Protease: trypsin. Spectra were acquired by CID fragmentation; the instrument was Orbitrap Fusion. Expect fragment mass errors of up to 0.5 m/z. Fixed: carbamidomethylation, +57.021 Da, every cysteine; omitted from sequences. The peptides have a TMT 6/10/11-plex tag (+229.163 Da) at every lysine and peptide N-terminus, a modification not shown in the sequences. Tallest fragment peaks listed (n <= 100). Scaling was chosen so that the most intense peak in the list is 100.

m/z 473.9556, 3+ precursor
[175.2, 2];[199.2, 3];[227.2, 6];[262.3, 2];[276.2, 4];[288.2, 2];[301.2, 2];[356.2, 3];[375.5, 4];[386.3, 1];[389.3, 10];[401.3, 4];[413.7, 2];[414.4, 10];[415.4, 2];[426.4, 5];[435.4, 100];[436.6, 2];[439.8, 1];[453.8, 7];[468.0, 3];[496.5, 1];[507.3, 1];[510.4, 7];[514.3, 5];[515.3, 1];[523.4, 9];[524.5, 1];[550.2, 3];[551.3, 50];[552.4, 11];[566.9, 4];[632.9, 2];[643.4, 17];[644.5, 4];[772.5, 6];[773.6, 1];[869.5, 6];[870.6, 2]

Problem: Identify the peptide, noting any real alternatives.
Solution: ALHPEEIIIR (confidence 99%)

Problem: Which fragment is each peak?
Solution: {"y1": 175.2, "b3^2+": 276.2, "y2": 288.2, "b1": 301.2, "b5^2+": 389.3, "y3": 401.3, "b2": 414.4, "b2 13C": 415.4, "y7-H2O^2+": 426.4, "y7^2+": 435.4, "b6^2+": 453.8, "prec-H2O^3+": 468.0, "b7^2+": 510.4, "y4": 514.3, "y4 13C": 515.3, "a3": 523.4, "b3": 551.3, "b3 13C": 552.4, "b8^2+": 566.9, "y5": 643.4, "y5 13C": 644.5, "y6": 772.5, "y6 13C": 773.6, "y7": 869.5, "y7 13C": 870.6}

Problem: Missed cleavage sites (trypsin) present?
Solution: Zero.

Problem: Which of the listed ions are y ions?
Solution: y1, y2, y3, y4, y5, y6 and y7.